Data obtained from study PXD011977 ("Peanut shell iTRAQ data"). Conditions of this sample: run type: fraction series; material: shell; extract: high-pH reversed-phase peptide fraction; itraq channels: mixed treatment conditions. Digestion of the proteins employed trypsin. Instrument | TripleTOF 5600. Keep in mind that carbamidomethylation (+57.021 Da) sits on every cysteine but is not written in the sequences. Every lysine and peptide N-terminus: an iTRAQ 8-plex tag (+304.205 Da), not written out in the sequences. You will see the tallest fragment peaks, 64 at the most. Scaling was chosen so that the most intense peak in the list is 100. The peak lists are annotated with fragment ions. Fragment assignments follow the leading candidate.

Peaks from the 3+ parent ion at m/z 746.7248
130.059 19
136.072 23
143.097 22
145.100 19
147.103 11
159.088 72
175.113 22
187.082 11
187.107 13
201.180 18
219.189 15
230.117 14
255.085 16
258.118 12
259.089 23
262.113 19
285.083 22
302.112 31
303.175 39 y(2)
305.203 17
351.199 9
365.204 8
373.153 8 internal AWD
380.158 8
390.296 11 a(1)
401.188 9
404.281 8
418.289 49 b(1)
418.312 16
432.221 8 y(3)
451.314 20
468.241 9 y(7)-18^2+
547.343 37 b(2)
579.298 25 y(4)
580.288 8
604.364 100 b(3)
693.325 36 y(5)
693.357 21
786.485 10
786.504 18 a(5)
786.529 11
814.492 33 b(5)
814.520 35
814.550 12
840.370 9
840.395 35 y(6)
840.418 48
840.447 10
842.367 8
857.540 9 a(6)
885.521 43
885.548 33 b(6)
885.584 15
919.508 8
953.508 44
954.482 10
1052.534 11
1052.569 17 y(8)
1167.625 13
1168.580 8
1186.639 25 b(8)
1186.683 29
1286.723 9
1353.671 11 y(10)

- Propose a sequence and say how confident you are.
  LEGPIAWDVLFNFEQR (firm, 99%)

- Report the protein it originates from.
  Phospholipase D (plda2, Q2HWT8), residues 409 to 424 (other genes whose proteins hold it: 2).

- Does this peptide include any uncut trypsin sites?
  Count: 0.

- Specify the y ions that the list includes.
  y2, y3, y4, y5, y6, y8 and y10.